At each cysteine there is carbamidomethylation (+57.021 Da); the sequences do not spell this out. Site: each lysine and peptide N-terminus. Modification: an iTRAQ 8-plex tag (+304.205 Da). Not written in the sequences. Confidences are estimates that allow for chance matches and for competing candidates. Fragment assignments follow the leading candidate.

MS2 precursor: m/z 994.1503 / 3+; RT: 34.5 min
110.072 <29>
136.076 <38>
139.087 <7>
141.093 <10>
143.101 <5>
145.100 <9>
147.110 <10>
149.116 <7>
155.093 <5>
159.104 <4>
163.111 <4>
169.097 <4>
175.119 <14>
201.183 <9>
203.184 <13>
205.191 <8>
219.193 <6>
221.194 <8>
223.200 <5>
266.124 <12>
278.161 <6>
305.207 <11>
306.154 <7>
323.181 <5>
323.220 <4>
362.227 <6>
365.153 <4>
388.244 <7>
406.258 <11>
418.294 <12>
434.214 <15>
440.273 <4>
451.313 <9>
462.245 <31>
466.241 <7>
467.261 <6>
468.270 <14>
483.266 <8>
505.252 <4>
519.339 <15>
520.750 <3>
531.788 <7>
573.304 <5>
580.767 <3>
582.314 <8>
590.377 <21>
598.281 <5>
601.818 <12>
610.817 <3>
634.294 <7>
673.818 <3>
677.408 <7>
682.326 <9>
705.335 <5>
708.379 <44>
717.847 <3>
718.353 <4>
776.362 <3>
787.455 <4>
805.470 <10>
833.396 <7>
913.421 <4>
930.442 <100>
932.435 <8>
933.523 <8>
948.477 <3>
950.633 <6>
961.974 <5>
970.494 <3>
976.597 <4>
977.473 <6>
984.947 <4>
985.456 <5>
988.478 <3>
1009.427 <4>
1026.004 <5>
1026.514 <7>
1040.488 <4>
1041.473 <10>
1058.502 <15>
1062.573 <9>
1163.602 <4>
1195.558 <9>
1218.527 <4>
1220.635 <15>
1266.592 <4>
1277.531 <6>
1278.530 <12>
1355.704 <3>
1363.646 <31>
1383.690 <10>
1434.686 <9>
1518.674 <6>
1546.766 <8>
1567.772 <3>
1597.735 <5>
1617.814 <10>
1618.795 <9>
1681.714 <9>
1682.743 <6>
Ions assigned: y9 = 930.442, imm. Y = 136.076, y3 = 462.245, y13 = 1363.646, imm. H = 110.072, b3 = 590.377, b2 = 519.339, y10 = 1058.502, b9 = 1220.635, int PAHQ = 434.214, y1 = 175.119, int HQ = 266.124, b1 = 406.258, b10 = 1383.690, b5 = 805.470, y10-NH3 = 1041.473, b12 = 1617.814, b7 = 1062.573, y11 = 1195.558, y14 = 1434.686, y13^2 = 682.326, b6 = 933.523, b11 = 1546.766, b4 = 677.408, int PAH = 306.154, b16^2 M+1 = 1026.514, y8 = 833.396, y5 = 634.294, y6 = 705.335, y15 = 1597.735, b16^2 = 1026.004, b15^2 = 961.974, y11^2 = 598.281, y9-NH3 = 913.421, y10-H2O = 1040.488, b5-H2O = 787.455, int AP = 169.097, y14^2 M+1 = 718.353, b8 = 1163.602, y12 = 1266.592, y14^2 = 717.847, y7 = 776.362, a10 = 1355.704, p-NH3^3 = 988.478, y10-H2O^2 = 520.750, y13-NH3^2 = 673.818
Best candidate: TLASQQETGYYAPAHQPGAAGDWTR
Match confidence: confident, 99%
Modified residues: only the fixed ones
Formula: C124[13C]7H194N37[15N]O42
Calculated monoisotopic mass: 2979.4418 Da
Matched intensity: 58%
Cleavages seen: 22 of 24
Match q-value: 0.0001
Measured neutral mass: 2979.429 Da
Termini: one end was not made by the enzyme

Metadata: Organism(s): Penaeus vannamei. Recorded for this sample: material: hepatopancreas; treatment: white spot syndrome virus infection; time: 12 h post infection. Proteins were subjected to digestion with trypsin. Acquisition was done on Q Exactive HF.